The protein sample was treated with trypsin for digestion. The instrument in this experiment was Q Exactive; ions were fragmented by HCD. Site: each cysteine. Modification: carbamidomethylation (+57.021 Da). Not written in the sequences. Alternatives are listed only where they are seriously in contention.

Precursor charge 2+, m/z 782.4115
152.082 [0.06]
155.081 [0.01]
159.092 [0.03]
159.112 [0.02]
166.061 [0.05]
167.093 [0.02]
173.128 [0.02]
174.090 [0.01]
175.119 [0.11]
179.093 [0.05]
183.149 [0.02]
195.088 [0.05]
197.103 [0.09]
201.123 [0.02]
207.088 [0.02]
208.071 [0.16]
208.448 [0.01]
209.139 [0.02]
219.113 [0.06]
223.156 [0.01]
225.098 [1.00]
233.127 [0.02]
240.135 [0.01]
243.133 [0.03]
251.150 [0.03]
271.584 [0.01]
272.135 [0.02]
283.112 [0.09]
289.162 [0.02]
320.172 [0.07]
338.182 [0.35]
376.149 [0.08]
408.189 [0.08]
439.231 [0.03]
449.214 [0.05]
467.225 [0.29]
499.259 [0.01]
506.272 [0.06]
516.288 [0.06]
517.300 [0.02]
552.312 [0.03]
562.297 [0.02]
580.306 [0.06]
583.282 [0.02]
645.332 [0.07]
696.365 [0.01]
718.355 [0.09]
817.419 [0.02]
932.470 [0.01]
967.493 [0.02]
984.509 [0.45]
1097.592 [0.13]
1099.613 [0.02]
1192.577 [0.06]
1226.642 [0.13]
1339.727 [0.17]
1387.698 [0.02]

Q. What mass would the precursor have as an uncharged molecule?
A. Mass (neutral) 1562.808 Da, computed as (m/z − 1.00728) × 2.

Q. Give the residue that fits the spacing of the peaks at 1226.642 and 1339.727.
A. The match is leucine or isoleucine (L/I): gap 113.085, residue mass 113.084.

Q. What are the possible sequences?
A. SHLELPLEENLNR, probability 0.99

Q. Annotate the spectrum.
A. 175.119 = y1 +R; 289.162 = y2 +N; 516.288 = y4 +NL; 645.332 = y5 +E; 984.509 = y8 +PLE; 1097.592 = y9 +L; 1226.642 = y10 +E; 1339.727 = y11 +L; 225.098 = b2 +SH; 338.182 = b3 +L; 467.225 = b4 +E; 580.306 = b5 +L; 272.135 = y2-NH3; 499.259 = y4-NH3; 967.493 = y8-NH3; 207.088 = b2-H2O; 320.172 = b3-H2O; 449.214 = b4-H2O; 562.297 = b5-H2O; 197.103 = a2; 439.231 = a4; 552.312 = a5; 223.156 = int. HL-CO; 243.133 = int. LE; 251.150 = int. HL

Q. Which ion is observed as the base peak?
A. m/z 225.098 is identified as b2, representing the first 2 residues (SH), charge 1+.

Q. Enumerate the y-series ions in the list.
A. y1, y2, y4, y5, y8, y9, y10 and y11.

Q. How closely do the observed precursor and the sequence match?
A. The theoretical value, m/z 782.4099, yields a relative error of +2.0 ppm.